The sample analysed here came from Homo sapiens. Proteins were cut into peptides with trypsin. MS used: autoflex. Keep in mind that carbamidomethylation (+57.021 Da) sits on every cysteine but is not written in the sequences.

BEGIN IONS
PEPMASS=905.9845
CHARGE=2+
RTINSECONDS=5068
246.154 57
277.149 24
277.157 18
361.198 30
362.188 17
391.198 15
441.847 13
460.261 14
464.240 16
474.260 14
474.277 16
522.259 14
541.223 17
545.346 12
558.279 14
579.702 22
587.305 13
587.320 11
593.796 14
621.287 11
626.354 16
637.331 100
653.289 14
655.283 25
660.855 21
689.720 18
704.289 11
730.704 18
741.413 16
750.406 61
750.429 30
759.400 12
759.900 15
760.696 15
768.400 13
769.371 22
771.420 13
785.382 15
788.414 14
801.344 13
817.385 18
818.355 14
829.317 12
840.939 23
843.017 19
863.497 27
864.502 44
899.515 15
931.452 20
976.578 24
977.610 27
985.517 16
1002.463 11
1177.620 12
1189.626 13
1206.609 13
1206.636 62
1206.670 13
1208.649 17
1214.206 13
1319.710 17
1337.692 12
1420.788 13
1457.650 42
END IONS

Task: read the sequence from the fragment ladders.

Since the precursor at m/z 905.9845 has charge 2+, its neutral mass is 1809.954 Da.

For the y series, read from the C-terminus and start from water plus a proton (19.018):
y2 246.154: +227.136 = a gap that fits A + R, or L/I + N, or Q + V (order open)
y4 474.260: +228.106 = a gap that fits D + L/I, or E + V, or M + P (order open)
y5 637.331: +163.071 = Y
y6 750.406: +113.075 = L/I
y7 863.497: +113.091 = L/I
y8 976.578: +113.081 = L/I
y10 1206.636: +230.058 = a gap consistent with D + D
y11 1319.710: +113.074 = L/I
Delta (MH+ - last y): 491.25 = a gap, not read here

b-ion series, N-terminus onward, starting at 1.007 (a proton):
b2 277.157: +276.150 = a gap that fits L/I + Y (order open)
b3 391.198: +114.041 = N
b ion 1337.692: +946.494 = a gap, not read here

From b 391.198, y 1319.710 and the neutral mass: 101.06 = T

Together the steps give (276.150 Da)NTL(230.058 Da)LLLY(228.106 Da)(227.136 Da), with each open stretch written as its mass. Read L as L or I.

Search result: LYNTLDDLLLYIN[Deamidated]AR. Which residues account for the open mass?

LY accounts for the 276.150 gap (calc. 276.147).
DD accounts for the 230.058 gap (calc. 230.054).
IN[Deamidated] accounts for the 228.106 gap (calc. 228.111).
AR accounts for the 227.136 gap (calc. 227.138).
Total: 1809.951 Da calculated, 1809.954 Da from the precursor.

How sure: 0.99
Annotated peaks: y2 246.154, b2 277.157, b3 391.198, y4 474.260, b5-H2O 587.320, y5 637.331, y6 750.406, y13-NH3 2+ 759.400, y13-NH3 2+ isotope 759.900, b7-H2O 817.385, b7-NH3 818.355, y14-NH3 2+ 840.939, y7 863.497, b8-NH3 931.452, y8 976.578, y10-NH3 1189.626, y10 1206.636, y11 1319.710, b11 1337.692, y12 1420.788